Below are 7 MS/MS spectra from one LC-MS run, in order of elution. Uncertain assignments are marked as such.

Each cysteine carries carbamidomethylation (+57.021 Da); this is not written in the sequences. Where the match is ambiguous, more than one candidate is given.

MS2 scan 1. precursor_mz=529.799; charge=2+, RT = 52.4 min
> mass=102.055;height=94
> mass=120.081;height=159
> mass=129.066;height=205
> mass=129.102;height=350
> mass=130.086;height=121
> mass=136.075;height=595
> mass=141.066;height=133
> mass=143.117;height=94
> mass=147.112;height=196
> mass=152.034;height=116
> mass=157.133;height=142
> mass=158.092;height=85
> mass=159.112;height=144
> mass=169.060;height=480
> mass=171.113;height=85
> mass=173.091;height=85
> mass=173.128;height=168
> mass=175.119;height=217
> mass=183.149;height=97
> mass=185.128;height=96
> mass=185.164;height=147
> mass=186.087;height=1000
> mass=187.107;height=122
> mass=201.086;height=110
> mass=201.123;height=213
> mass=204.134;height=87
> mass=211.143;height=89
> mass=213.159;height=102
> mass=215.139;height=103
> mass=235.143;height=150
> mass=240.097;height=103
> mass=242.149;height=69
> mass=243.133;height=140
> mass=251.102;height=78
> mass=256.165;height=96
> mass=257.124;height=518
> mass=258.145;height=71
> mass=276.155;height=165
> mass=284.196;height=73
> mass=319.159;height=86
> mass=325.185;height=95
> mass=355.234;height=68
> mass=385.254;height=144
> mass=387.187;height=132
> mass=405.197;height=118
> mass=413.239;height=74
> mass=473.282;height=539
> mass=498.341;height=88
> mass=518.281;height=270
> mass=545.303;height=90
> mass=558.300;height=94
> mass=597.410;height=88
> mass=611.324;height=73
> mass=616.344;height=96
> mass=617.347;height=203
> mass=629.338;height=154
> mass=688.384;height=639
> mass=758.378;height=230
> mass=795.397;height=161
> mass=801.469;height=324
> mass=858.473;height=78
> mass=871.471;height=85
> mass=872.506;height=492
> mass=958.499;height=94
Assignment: GQAIAVLEEK as its M+1 isotope
Est. probability: 99%
PTMs: none
Explained intensity: 57%
Residues the ladder does not order: G1-Q2
Marked peaks:
> mass=102.055;height=94 [E immonium]
> mass=120.081;height=159 [?]
> mass=129.066;height=205 [?]
> mass=129.102;height=350 [y1-H2O]
> mass=130.086;height=121 [y1-NH3]
> mass=136.075;height=595 [?]
> mass=141.066;height=133 [?]
> mass=143.117;height=94 [AV-CO internal]
> mass=147.112;height=196 [y1]
> mass=152.034;height=116 [?]
> mass=157.133;height=142 [AI-CO internal]
> mass=158.092;height=85 [a2]
> mass=159.112;height=144 [?]
> mass=169.060;height=480 [b2-NH3]
> mass=171.113;height=85 [AV internal]
> mass=173.091;height=85 [?]
> mass=173.128;height=168 [?]
> mass=175.119;height=217 [?]
> mass=183.149;height=97 [?]
> mass=185.128;height=96 [AI internal]
> mass=185.164;height=147 [VL-CO internal]
> mass=186.087;height=1000 [b2]
> mass=187.107;height=122 [?]
> mass=201.086;height=110 [?]
> mass=201.123;height=213 [?]
> mass=204.134;height=87 [?]
> mass=211.143;height=89 [?]
> mass=213.159;height=102 [VL internal]
> mass=215.139;height=103 [LE-CO internal]
> mass=235.143;height=150 [?]
> mass=240.097;height=103 [b3-NH3]
> mass=242.149;height=69 [?]
> mass=243.133;height=140 [LE internal]
> mass=251.102;height=78 [?]
> mass=256.165;height=96 [AIA internal]
> mass=257.124;height=518 [b3]
> mass=258.145;height=71 [y2-H2O]
> mass=276.155;height=165 [y2]
> mass=284.196;height=73 [IAV internal]
> mass=319.159;height=86 [?]
> mass=325.185;height=95 [?]
> mass=355.234;height=68 [AIAV internal]
> mass=385.254;height=144 [?]
> mass=387.187;height=132 [y3-H2O]
> mass=405.197;height=118 [y3]
> mass=413.239;height=74 [AVLE internal]
> mass=473.282;height=539 [?]
> mass=498.341;height=88 [?]
> mass=518.281;height=270 [y4]
> mass=545.303;height=90 [?]
> mass=558.300;height=94 [?]
> mass=597.410;height=88 [?]
> mass=611.324;height=73 [?]
> mass=616.344;height=96 [?]
> mass=617.347;height=203 [y5]
> mass=629.338;height=154 [?]
> mass=688.384;height=639 [y6]
> mass=758.378;height=230 [?]
> mass=795.397;height=161 [?]
> mass=801.469;height=324 [y7]
> mass=858.473;height=78 [?]
> mass=871.471;height=85 [?]
> mass=872.506;height=492 [y8]
> mass=958.499;height=94 [?]

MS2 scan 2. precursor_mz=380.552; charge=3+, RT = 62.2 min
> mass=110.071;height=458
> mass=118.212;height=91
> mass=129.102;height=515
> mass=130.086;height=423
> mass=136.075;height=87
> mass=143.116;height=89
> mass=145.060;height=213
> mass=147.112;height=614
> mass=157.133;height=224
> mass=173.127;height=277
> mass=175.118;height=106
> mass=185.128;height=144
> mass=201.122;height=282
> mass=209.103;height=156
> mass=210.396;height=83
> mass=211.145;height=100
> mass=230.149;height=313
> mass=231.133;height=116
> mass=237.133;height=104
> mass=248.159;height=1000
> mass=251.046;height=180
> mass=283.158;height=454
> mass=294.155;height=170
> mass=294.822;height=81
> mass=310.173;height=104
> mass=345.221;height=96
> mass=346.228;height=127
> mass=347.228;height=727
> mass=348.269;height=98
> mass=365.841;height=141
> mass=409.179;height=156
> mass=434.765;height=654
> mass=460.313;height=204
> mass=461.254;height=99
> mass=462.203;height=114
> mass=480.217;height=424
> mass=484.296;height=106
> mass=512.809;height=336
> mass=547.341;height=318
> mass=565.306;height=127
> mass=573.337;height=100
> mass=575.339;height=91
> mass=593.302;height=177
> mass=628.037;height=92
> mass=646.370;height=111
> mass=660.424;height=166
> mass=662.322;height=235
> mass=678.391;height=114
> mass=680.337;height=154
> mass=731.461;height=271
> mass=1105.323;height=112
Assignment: N(deam)GVHALSLVTK
Est. probability: 99%
PTMs: deamidation on N1
Explained intensity: 78%
Residues the ladder does not order: none
Marked peaks:
> mass=110.071;height=458 [H immonium]
> mass=118.212;height=91 [?]
> mass=129.102;height=515 [y1-H2O]
> mass=130.086;height=423 [y1-NH3]
> mass=136.075;height=87 [?]
> mass=143.116;height=89 [?]
> mass=145.060;height=213 [a2]
> mass=147.112;height=614 [y1]
> mass=157.133;height=224 [AL-CO internal]
> mass=173.127;height=277 [LS-CO internal]
> mass=175.118;height=106 [?]
> mass=185.128;height=144 [AL internal]
> mass=201.122;height=282 [LS internal]
> mass=209.103;height=156 [HA internal]
> mass=210.396;height=83 [?]
> mass=211.145;height=100 [?]
> mass=230.149;height=313 [y2-H2O]
> mass=231.133;height=116 [y2-NH3]
> mass=237.133;height=104 [VH internal]
> mass=248.159;height=1000 [y2]
> mass=251.046;height=180 [?]
> mass=283.158;height=454 [?]
> mass=294.155;height=170 [GVH internal]
> mass=294.822;height=81 [?]
> mass=310.173;height=104 [?]
> mass=345.221;height=96 [?]
> mass=346.228;height=127 [?]
> mass=347.228;height=727 [y3]
> mass=348.269;height=98 [?]
> mass=365.841;height=141 [?]
> mass=409.179;height=156 [b4]
> mass=434.765;height=654 [y8 2+]
> mass=460.313;height=204 [y4]
> mass=461.254;height=99 [?]
> mass=462.203;height=114 [b5-H2O]
> mass=480.217;height=424 [b5]
> mass=484.296;height=106 [y9 2+]
> mass=512.809;height=336 [y10 2+]
> mass=547.341;height=318 [y5]
> mass=565.306;height=127 [a6]
> mass=573.337;height=100 [?]
> mass=575.339;height=91 [?]
> mass=593.302;height=177 [b6]
> mass=628.037;height=92 [?]
> mass=646.370;height=111 [?]
> mass=660.424;height=166 [y6]
> mass=662.322;height=235 [b7-H2O]
> mass=678.391;height=114 [?]
> mass=680.337;height=154 [b7]
> mass=731.461;height=271 [y7]
> mass=1105.323;height=112 [?]

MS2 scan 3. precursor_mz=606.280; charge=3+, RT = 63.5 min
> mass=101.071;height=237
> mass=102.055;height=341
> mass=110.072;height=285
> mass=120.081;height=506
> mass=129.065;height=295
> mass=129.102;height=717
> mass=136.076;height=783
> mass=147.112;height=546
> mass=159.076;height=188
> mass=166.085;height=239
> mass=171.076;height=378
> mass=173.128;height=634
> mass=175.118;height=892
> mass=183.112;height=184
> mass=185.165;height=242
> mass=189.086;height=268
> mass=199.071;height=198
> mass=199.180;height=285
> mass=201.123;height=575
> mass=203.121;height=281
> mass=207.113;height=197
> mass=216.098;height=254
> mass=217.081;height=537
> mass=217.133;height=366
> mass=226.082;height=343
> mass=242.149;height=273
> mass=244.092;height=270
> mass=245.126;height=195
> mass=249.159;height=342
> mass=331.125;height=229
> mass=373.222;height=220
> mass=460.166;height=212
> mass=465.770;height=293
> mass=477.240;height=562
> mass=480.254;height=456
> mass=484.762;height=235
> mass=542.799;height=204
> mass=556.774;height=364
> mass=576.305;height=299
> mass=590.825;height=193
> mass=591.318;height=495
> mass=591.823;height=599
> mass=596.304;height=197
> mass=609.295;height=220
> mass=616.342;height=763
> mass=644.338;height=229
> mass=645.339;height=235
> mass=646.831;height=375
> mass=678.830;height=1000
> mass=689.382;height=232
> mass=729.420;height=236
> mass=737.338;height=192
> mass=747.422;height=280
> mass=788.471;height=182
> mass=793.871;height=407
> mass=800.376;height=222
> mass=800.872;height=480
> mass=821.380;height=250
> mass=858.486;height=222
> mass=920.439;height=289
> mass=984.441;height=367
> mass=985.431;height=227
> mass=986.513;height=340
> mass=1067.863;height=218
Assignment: TDNEPFKVEM(ox)EGFTR as its M+1 isotope
Est. probability: 99%
PTMs: oxidation on M10
Explained intensity: 33%
Residues the ladder does not order: T1-D2, P5-F6, V8-M10, G12-T14
Marked peaks:
> mass=101.071;height=237 [?]
> mass=102.055;height=341 [E immonium]
> mass=110.072;height=285 [?]
> mass=120.081;height=506 [F immonium]
> mass=129.065;height=295 [?]
> mass=129.102;height=717 [?]
> mass=136.076;height=783 [?]
> mass=147.112;height=546 [?]
> mass=159.076;height=188 [?]
> mass=166.085;height=239 [?]
> mass=171.076;height=378 [?]
> mass=173.128;height=634 [?]
> mass=175.118;height=892 [y1]
> mass=183.112;height=184 [?]
> mass=185.165;height=242 [?]
> mass=189.086;height=268 [a2]
> mass=199.071;height=198 [b2-H2O]
> mass=199.180;height=285 [?]
> mass=201.123;height=575 [?]
> mass=203.121;height=281 [?]
> mass=207.113;height=197 [?]
> mass=216.098;height=254 [?]
> mass=217.081;height=537 [b2]
> mass=217.133;height=366 [?]
> mass=226.082;height=343 [?]
> mass=242.149;height=273 [?]
> mass=244.092;height=270 [?]
> mass=245.126;height=195 [?]
> mass=249.159;height=342 [?]
> mass=331.125;height=229 [b3]
> mass=373.222;height=220 [PFK internal]
> mass=460.166;height=212 [b4]
> mass=465.770;height=293 [?]
> mass=477.240;height=562 [?]
> mass=480.254;height=456 [y4]
> mass=484.762;height=235 [?]
> mass=542.799;height=204 [?]
> mass=556.774;height=364 [y9 2+]
> mass=576.305;height=299 [?]
> mass=590.825;height=193 [?]
> mass=591.318;height=495 [?]
> mass=591.823;height=599 [?]
> mass=596.304;height=197 [?]
> mass=609.295;height=220 [y5]
> mass=616.342;height=763 [?]
> mass=644.338;height=229 [?]
> mass=645.339;height=235 [?]
> mass=646.831;height=375 [y11-CH4SO 2+]
> mass=678.830;height=1000 [y11 2+]
> mass=689.382;height=232 [?]
> mass=729.420;height=236 [?]
> mass=737.338;height=192 [?]
> mass=747.422;height=280 [?]
> mass=788.471;height=182 [?]
> mass=793.871;height=407 [?]
> mass=800.376;height=222 [y13 2+]
> mass=800.872;height=480 [y13 2+ isotope]
> mass=821.380;height=250 [y7-CH4SO]
> mass=858.486;height=222 [?]
> mass=920.439;height=289 [y8-CH4SO]
> mass=984.441;height=367 [y8]
> mass=985.431;height=227 [?]
> mass=986.513;height=340 [?]
> mass=1067.863;height=218 [?]

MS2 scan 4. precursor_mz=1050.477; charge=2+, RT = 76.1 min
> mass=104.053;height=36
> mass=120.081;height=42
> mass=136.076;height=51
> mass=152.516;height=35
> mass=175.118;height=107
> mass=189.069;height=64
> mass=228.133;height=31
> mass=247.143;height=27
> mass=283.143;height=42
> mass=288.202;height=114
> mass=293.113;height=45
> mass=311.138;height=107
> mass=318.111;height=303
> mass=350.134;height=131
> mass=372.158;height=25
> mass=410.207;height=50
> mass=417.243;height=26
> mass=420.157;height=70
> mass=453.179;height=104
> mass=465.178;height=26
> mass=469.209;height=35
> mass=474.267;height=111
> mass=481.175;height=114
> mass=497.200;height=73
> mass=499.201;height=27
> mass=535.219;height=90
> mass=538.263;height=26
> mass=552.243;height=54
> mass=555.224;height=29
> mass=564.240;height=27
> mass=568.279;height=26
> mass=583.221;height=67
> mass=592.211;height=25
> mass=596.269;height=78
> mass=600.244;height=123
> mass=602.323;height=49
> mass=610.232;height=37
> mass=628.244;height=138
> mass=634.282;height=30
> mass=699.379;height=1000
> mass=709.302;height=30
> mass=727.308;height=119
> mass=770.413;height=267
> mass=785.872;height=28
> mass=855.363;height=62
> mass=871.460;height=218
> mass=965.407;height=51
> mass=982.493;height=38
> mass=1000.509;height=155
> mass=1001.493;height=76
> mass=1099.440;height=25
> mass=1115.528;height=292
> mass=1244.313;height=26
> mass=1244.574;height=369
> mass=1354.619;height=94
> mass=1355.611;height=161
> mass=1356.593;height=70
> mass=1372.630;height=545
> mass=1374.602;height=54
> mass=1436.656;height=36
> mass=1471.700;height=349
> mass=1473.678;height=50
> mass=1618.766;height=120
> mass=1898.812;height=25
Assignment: MGEYFVQEDETAPGAGEIR as its M+1 isotope
Est. probability: 99%
PTMs: none
Explained intensity: 85%
Residues the ladder does not order: M1-G2, G14-A15
Marked peaks:
> mass=104.053;height=36 [M immonium]
> mass=120.081;height=42 [F immonium]
> mass=136.076;height=51 [Y immonium]
> mass=152.516;height=35 [?]
> mass=175.118;height=107 [y1]
> mass=189.069;height=64 [b2]
> mass=228.133;height=31 [VQ internal]
> mass=247.143;height=27 [FV internal]
> mass=283.143;height=42 [YF-CO internal]
> mass=288.202;height=114 [y2]
> mass=293.113;height=45 [EY internal]
> mass=311.138;height=107 [YF internal]
> mass=318.111;height=303 [b3]
> mass=350.134;height=131 [GEY internal]
> mass=372.158;height=25 [?]
> mass=410.207;height=50 [YFV internal]
> mass=417.243;height=26 [y3]
> mass=420.157;height=70 [?]
> mass=453.179;height=104 [a4]
> mass=465.178;height=26 [?]
> mass=469.209;height=35 [?]
> mass=474.267;height=111 [y4]
> mass=481.175;height=114 [b4]
> mass=497.200;height=73 [GEYF internal]
> mass=499.201;height=27 [?]
> mass=535.219;height=90 [?]
> mass=538.263;height=26 [YFVQ internal]
> mass=552.243;height=54 [?]
> mass=555.224;height=29 [?]
> mass=564.240;height=27 [?]
> mass=568.279;height=26 [?]
> mass=583.221;height=67 [?]
> mass=592.211;height=25 [?]
> mass=596.269;height=78 [?]
> mass=600.244;height=123 [a5]
> mass=602.323;height=49 [y6]
> mass=610.232;height=37 [b5-H2O]
> mass=628.244;height=138 [b5]
> mass=634.282;height=30 [?]
> mass=699.379;height=1000 [y7]
> mass=709.302;height=30 [b6-H2O]
> mass=727.308;height=119 [b6]
> mass=770.413;height=267 [y8]
> mass=785.872;height=28 [?]
> mass=855.363;height=62 [b7]
> mass=871.460;height=218 [y9]
> mass=965.407;height=51 [?]
> mass=982.493;height=38 [y10-H2O]
> mass=1000.509;height=155 [y10]
> mass=1001.493;height=76 [?]
> mass=1099.440;height=25 [b9]
> mass=1115.528;height=292 [y11]
> mass=1244.313;height=26 [?]
> mass=1244.574;height=369 [y12]
> mass=1354.619;height=94 [y13-H2O]
> mass=1355.611;height=161 [y13-NH3]
> mass=1356.593;height=70 [?]
> mass=1372.630;height=545 [y13]
> mass=1374.602;height=54 [?]
> mass=1436.656;height=36 [?]
> mass=1471.700;height=349 [y14]
> mass=1473.678;height=50 [?]
> mass=1618.766;height=120 [y15]
> mass=1898.812;height=25 [?]

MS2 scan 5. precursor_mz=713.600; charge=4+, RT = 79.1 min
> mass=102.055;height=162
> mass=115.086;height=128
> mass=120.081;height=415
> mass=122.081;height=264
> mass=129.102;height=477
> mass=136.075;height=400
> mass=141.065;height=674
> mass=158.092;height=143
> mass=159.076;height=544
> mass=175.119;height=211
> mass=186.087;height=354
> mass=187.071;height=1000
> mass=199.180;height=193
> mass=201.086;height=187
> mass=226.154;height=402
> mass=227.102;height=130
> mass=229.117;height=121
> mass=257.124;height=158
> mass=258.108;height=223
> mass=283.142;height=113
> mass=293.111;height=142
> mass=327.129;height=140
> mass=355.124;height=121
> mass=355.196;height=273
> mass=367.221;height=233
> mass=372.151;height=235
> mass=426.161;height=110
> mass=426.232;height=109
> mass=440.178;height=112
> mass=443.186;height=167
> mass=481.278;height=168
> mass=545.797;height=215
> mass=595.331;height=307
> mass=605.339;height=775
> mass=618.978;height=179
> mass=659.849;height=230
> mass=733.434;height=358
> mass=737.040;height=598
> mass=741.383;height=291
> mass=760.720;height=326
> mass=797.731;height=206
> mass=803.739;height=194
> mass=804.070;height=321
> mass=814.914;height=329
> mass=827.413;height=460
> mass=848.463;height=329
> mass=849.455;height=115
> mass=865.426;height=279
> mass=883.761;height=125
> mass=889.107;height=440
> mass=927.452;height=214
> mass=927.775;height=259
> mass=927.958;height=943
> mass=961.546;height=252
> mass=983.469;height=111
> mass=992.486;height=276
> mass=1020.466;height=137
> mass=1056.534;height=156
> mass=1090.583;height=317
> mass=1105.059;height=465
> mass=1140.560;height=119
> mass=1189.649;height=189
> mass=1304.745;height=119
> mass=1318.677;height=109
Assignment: ADANAEAPKEPEFYEVELDKPYGLR
Est. probability: 99%
PTMs: none
Explained intensity: 82%
Cleavage: one end was not made by the enzyme
Residues the ladder does not order: P11-E12, P21-L24
Marked peaks:
> mass=102.055;height=162 [E immonium]
> mass=115.086;height=128 [?]
> mass=120.081;height=415 [F immonium]
> mass=122.081;height=264 [?]
> mass=129.102;height=477 [?]
> mass=136.075;height=400 [Y immonium]
> mass=141.065;height=674 [?]
> mass=158.092;height=143 [y1-NH3]
> mass=159.076;height=544 [a2]
> mass=175.119;height=211 [y1]
> mass=186.087;height=354 [AN internal]
> mass=187.071;height=1000 [b2]
> mass=199.180;height=193 [?]
> mass=201.086;height=187 [AE internal]
> mass=226.154;height=402 [PK internal]
> mass=227.102;height=130 [EP internal]
> mass=229.117;height=121 [EV internal]
> mass=257.124;height=158 [ANA internal]
> mass=258.108;height=223 [b3]
> mass=283.142;height=113 [?]
> mass=293.111;height=142 [YE internal]
> mass=327.129;height=140 [?]
> mass=355.124;height=121 [b4-NH3]
> mass=355.196;height=273 [PKE internal]
> mass=367.221;height=233 [y6 2+]
> mass=372.151;height=235 [b4]
> mass=426.161;height=110 [b5-NH3]
> mass=426.232;height=109 [EAPK internal]
> mass=440.178;height=112 [EFY internal]
> mass=443.186;height=167 [b5]
> mass=481.278;height=168 [y8 2+]
> mass=545.797;height=215 [y9 2+]
> mass=595.331;height=307 [y10 2+]
> mass=605.339;height=775 [y5]
> mass=618.978;height=179 [y15 3+]
> mass=659.849;height=230 [y11 2+]
> mass=733.434;height=358 [y6]
> mass=737.040;height=598 [y18 3+]
> mass=741.383;height=291 [y12 2+]
> mass=760.720;height=326 [y19 3+]
> mass=797.731;height=206 [?]
> mass=803.739;height=194 [y20 3+]
> mass=804.070;height=321 [y20 3+ isotope]
> mass=814.914;height=329 [y13 2+]
> mass=827.413;height=460 [y21 3+]
> mass=848.463;height=329 [y7]
> mass=849.455;height=115 [?]
> mass=865.426;height=279 [y22 3+]
> mass=883.761;height=125 [?]
> mass=889.107;height=440 [y23 3+]
> mass=927.452;height=214 [y24 3+]
> mass=927.775;height=259 [?]
> mass=927.958;height=943 [y15 2+]
> mass=961.546;height=252 [y8]
> mass=983.469;height=111 [y16-H2O 2+]
> mass=992.486;height=276 [y16 2+]
> mass=1020.466;height=137 [?]
> mass=1056.534;height=156 [y17 2+]
> mass=1090.583;height=317 [y9]
> mass=1105.059;height=465 [y18 2+]
> mass=1140.560;height=119 [?]
> mass=1189.649;height=189 [y10]
> mass=1304.745;height=119 [?]
> mass=1318.677;height=109 [?]

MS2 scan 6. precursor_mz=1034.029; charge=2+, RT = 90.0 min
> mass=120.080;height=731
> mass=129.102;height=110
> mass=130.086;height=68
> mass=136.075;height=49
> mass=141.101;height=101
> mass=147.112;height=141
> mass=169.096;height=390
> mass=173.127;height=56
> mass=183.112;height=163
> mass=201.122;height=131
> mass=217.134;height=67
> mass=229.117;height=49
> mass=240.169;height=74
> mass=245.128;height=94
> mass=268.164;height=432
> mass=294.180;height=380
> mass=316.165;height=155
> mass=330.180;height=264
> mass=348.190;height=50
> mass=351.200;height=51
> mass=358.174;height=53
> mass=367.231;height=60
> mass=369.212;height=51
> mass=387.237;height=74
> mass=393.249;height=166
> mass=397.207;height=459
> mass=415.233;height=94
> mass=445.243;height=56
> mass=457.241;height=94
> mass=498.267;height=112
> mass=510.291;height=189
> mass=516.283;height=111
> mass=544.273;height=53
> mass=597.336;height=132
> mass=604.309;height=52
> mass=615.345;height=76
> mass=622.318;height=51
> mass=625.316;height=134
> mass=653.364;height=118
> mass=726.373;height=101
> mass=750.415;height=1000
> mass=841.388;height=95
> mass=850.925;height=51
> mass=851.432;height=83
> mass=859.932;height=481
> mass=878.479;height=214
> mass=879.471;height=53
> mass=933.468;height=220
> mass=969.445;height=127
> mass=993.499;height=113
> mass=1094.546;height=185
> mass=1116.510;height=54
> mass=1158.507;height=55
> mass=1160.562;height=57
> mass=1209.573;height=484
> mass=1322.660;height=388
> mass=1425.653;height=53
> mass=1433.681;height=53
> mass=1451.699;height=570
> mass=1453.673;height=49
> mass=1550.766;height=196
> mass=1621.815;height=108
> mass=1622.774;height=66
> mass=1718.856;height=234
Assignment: VTFPAVEIDTDQPPYVFK as its M+1 isotope
Est. probability: 99%
PTMs: none
Explained intensity: 91%
Residues the ladder does not order: V1-T2, P14-Y15
Marked peaks:
> mass=120.080;height=731 [F immonium]
> mass=129.102;height=110 [y1-H2O]
> mass=130.086;height=68 [y1-NH3]
> mass=136.075;height=49 [Y immonium]
> mass=141.101;height=101 [PA-CO internal]
> mass=147.112;height=141 [y1]
> mass=169.096;height=390 [PA internal]
> mass=173.127;height=56 [a2]
> mass=183.112;height=163 [b2-H2O]
> mass=201.122;height=131 [b2]
> mass=217.134;height=67 [FP-CO internal]
> mass=229.117;height=49 [VE internal]
> mass=240.169;height=74 [?]
> mass=245.128;height=94 [FP internal]
> mass=268.164;height=432 [PAV internal]
> mass=294.180;height=380 [y2]
> mass=316.165;height=155 [FPA internal]
> mass=330.180;height=264 [b3-H2O]
> mass=348.190;height=50 [b3]
> mass=351.200;height=51 [?]
> mass=358.174;height=53 [PPY internal]
> mass=367.231;height=60 [?]
> mass=369.212;height=51 [?]
> mass=387.237;height=74 [?]
> mass=393.249;height=166 [y3]
> mass=397.207;height=459 [PAVE internal]
> mass=415.233;height=94 [FPAV internal]
> mass=445.243;height=56 [b4]
> mass=457.241;height=94 [PPYV internal]
> mass=498.267;height=112 [b5-H2O]
> mass=510.291;height=189 [PAVEI internal]
> mass=516.283;height=111 [b5]
> mass=544.273;height=53 [?]
> mass=597.336;height=132 [b6-H2O]
> mass=604.309;height=52 [PPYVF internal]
> mass=615.345;height=76 [b6]
> mass=622.318;height=51 [?]
> mass=625.316;height=134 [PAVEID internal]
> mass=653.364;height=118 [y5]
> mass=726.373;height=101 [b7-H2O]
> mass=750.415;height=1000 [y6]
> mass=841.388;height=95 [?]
> mass=850.925;height=51 [y15-H2O 2+]
> mass=851.432;height=83 [y15-H2O 2+ isotope]
> mass=859.932;height=481 [y15 2+]
> mass=878.479;height=214 [y7]
> mass=879.471;height=53 [?]
> mass=933.468;height=220 [y16 2+]
> mass=969.445;height=127 [?]
> mass=993.499;height=113 [y8]
> mass=1094.546;height=185 [y9]
> mass=1116.510;height=54 [?]
> mass=1158.507;height=55 [?]
> mass=1160.562;height=57 [?]
> mass=1209.573;height=484 [y10]
> mass=1322.660;height=388 [y11]
> mass=1425.653;height=53 [?]
> mass=1433.681;height=53 [y12-H2O]
> mass=1451.699;height=570 [y12]
> mass=1453.673;height=49 [?]
> mass=1550.766;height=196 [y13]
> mass=1621.815;height=108 [y14]
> mass=1622.774;height=66 [?]
> mass=1718.856;height=234 [y15]

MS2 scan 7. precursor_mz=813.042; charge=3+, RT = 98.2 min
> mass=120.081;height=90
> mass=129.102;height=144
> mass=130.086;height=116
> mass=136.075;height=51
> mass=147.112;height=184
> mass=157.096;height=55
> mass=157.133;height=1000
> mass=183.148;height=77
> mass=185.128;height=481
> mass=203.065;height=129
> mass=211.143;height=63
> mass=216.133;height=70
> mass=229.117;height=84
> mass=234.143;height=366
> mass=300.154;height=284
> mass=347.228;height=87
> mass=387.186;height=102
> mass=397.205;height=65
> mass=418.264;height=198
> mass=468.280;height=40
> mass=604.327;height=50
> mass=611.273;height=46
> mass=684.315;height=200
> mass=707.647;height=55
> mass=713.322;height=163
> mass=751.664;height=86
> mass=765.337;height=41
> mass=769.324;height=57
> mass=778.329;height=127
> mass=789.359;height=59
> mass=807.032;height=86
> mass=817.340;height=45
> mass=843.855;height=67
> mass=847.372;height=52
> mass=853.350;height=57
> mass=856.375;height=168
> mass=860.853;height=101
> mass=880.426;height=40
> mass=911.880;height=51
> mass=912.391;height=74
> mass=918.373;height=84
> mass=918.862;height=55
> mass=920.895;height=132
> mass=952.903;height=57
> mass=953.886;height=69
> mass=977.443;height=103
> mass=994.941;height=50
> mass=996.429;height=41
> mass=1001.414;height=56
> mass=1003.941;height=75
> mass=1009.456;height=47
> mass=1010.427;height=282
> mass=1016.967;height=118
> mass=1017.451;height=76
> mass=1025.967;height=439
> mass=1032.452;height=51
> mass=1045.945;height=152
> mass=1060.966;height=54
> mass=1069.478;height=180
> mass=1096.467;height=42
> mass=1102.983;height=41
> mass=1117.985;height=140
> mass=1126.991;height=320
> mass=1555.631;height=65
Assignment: unidentified

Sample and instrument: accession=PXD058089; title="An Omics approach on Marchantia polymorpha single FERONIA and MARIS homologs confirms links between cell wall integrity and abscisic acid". The sample was taken from Marchantia polymorpha. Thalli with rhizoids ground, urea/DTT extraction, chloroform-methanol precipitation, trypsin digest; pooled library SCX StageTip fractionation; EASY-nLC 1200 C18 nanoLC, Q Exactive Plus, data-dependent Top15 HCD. Recorded for this sample: run type: fraction series; material: thallus with rhizoids; pooled conditions: Tak-1, Tak-2, Mpfer-1, Mpmri-1; extract: strong cation exchange fractionation; fraction: SCX fraction 6. enzyme=trypsin. Mass spectrometer: Q Exactive Plus. Fragmentation method: HCD.